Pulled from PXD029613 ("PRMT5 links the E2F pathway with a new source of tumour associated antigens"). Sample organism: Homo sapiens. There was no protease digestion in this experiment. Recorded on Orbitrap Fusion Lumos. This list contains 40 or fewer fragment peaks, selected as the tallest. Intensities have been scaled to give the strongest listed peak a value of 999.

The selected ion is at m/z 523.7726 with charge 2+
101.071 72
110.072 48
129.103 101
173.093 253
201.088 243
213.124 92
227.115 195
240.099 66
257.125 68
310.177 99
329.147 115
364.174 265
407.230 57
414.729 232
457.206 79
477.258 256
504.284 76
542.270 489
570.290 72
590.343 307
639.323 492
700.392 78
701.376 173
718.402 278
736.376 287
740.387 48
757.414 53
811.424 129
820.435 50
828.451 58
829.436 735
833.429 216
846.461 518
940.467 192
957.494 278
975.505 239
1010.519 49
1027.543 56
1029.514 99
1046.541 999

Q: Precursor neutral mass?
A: With 1.00728 as the proton mass, (m/z − 1.00728) × 2 = 1045.531 Da.

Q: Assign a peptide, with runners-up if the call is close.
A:
#1 AEQQLLHHA | almost certain

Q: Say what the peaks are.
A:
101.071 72 Imm-Q
110.072 48 Imm-H
129.103 101 none
173.093 253 a2
201.088 243 b2
213.124 92 none
227.115 195 y2
240.099 66 none
257.125 68 internal QQ
310.177 99 none
329.147 115 b3
364.174 265 y3
407.230 57 none
414.729 232 none
457.206 79 b4
477.258 256 y4
504.284 76 none
542.270 489 none
570.290 72 b5
590.343 307 y5
639.323 492 none
700.392 78 none
701.376 173 y6-NH3
718.402 278 y6
736.376 287 none
740.387 48 none
757.414 53 none
811.424 129 none
820.435 50 b7
828.451 58 none
829.436 735 y7-NH3
833.429 216 none
846.461 518 y7
940.467 192 b8-NH3
957.494 278 b8
975.505 239 y8
1010.519 49 none
1027.543 56 none
1029.514 99 none
1046.541 999 precursor

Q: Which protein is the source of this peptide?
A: Oxysterol-binding protein-related protein 1 (OSBPL1A, Q9BXW6), residues 5 to 13.

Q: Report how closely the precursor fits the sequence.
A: The deviation from the calculated m/z of 523.7725 is +0.1 ppm.

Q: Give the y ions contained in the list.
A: y2, y3, y4, y5, y6, y7 and y8.